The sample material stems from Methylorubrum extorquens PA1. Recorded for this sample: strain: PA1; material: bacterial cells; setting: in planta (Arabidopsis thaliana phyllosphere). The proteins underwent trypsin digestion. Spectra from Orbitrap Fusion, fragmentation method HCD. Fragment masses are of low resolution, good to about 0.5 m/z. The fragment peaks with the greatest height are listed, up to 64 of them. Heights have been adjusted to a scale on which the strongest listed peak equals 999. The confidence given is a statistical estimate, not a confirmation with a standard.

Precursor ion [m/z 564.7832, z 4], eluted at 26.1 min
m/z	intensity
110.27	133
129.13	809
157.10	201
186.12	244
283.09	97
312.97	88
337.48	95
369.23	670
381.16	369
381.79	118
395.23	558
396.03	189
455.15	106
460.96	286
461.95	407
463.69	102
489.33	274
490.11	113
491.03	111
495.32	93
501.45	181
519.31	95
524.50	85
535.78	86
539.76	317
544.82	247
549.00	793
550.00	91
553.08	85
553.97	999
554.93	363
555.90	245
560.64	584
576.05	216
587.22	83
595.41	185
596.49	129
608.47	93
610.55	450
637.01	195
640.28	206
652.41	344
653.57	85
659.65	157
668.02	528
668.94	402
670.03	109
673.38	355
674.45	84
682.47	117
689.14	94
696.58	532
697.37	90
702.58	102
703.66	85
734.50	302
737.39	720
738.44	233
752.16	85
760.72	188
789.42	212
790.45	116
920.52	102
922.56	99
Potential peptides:
1. RPVIEGHMGELN(+0.98)GKPSTM(+15.99)TGK (98%)
Mods: deamidation on N12 and oxidation on M18 | Elemental formula: C94H158N28O32S2 | Calculated monoisotopic mass: 2255.1038 Da | Bonds covered: 12 of 20 | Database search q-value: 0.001 | Stretches of unproven order: R1-E5, T17-K21
Peak annotations: {"a1 or y1-H2O": 129.13, "y2-H2O": 186.12, "y7^2+": 369.23, "b7^2+": 395.23, "b8^2+": 460.96, "y9^2+": 461.95, "b9^2+": 489.33, "y10^2+": 519.31, "y15^3+": 535.78, "b15^3+": 539.76, "y5": 553.08, "b10^2+": 553.97, "precursor-H2O^4+": 560.64, "y11^2+": 576.05, "b5": 595.41, "b11^2+": 610.55, "y6 or y12^2+": 640.28, "b6": 652.41, "b6 13C": 653.57, "b12^2+": 668.02, "b13^2+": 696.58, "y14^2+": 734.50, "y7": 737.39, "y7 13C": 738.44, "b14^2+": 760.72, "b7": 789.42, "b7 13C": 790.45, "b8": 920.52, "y9": 922.56}